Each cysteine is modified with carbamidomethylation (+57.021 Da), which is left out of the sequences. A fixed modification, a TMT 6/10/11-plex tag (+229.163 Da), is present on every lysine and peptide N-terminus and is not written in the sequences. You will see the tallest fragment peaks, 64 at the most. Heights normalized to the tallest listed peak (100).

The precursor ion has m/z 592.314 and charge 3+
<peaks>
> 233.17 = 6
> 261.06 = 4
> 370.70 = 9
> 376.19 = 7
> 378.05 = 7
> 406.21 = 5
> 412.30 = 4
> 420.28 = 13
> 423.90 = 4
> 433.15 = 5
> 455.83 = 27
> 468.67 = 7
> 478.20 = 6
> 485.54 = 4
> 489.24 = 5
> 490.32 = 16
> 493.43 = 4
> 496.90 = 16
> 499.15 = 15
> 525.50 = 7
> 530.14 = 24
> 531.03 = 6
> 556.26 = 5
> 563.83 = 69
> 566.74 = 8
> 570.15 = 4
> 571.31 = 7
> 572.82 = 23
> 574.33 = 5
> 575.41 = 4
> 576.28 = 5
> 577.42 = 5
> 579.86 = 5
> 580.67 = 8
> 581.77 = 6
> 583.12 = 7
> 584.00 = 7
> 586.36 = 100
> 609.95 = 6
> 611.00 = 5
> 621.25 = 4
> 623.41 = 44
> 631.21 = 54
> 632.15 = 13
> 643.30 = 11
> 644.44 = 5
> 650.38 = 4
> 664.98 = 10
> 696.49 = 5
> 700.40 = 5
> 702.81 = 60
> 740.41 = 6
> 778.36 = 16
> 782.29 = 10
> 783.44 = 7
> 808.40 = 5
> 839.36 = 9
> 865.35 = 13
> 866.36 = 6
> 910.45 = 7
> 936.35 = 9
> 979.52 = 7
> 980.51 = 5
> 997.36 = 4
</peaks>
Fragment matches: [(530.14, "y4"), (631.21, "y5"), (778.36, "y6"), (865.35, "y7"), (936.35, "y8"), (468.67, "y8^2"), (566.74, "y10^2"), (643.30, "b4"), (740.41, "b5"), (370.70, "b5^2"), (839.36, "b6"), (420.28, "b6^2"), (910.45, "b7"), (455.83, "b7^2"), (499.15, "b8^2"), (572.82, "b9^2"), (490.32, "b8-H2O^2"), (563.83, "b9-H2O^2"), (623.41, "y11^2 or b10^2"), (586.36, "precursor-H2O^3"), (531.03, "y4 iso1"), (632.15, "y5 iso1"), (644.44, "b4 iso1"), (866.36, "y7 iso1")]
Top candidate: QGDLPVASFTPEER [0.90]
Mods: only the fixed ones
Explained intensity: 63%
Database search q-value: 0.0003
From protein: EPM2A-interacting protein 1 (EPM2AIP1, Q7L775)
Residues: 83-96
Stretches of unproven order: Q1-L4, P11-R14

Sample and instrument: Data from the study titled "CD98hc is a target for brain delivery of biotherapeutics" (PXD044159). The sample was prepared from Homo sapiens. Protein cleavage by trypsin. Instrument: Orbitrap Fusion (fragmentation by CID). Fragment masses are of low resolution, good to about 0.5 m/z.